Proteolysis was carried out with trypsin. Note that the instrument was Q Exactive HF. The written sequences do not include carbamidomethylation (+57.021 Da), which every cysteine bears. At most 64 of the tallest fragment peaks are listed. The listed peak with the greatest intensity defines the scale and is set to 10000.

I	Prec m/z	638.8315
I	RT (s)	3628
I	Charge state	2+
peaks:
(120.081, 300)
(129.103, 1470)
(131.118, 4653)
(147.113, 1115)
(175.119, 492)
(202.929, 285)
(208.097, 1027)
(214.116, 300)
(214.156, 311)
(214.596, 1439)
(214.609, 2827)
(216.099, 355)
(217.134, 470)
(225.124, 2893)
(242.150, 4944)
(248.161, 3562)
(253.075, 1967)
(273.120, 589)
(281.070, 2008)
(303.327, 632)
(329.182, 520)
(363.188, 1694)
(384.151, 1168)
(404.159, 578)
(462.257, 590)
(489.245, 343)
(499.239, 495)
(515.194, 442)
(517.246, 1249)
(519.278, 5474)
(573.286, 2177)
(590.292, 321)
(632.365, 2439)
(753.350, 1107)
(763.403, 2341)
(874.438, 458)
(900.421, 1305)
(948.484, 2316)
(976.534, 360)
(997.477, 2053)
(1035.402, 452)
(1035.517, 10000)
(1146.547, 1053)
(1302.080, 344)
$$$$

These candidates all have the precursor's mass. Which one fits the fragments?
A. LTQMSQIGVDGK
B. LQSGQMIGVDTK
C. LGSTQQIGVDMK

B, i.e. LQSGQMIGVDTK. A count of matched b and y ions gives 1 for A, 11 for B and 1 for C.

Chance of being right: 0.99
Fragment ions:
| m/z | ion |
|---|---|
| 147.113 | y1 |
| 248.161 | y2 |
| 363.188 | y3 |
| 462.257 | y4 |
| 519.278 | y5 |
| 632.365 | y6 |
| 763.403 | y7 |
| 948.484 | y9 |
| 1035.517 | y10 |
| 242.150 | b2 |
| 329.182 | b3 |
| 129.103 | y1-H2O |
| 874.438 | y8-NH3 |
| 1146.547 | y11-NH3 |
| 573.286 | y11-H2O++ |
| 225.124 | b2-NH3 |
| 214.156 | a2 |
| 216.099 | int QS |
| 273.120 | int QSG |
| 404.159 | int SGQM |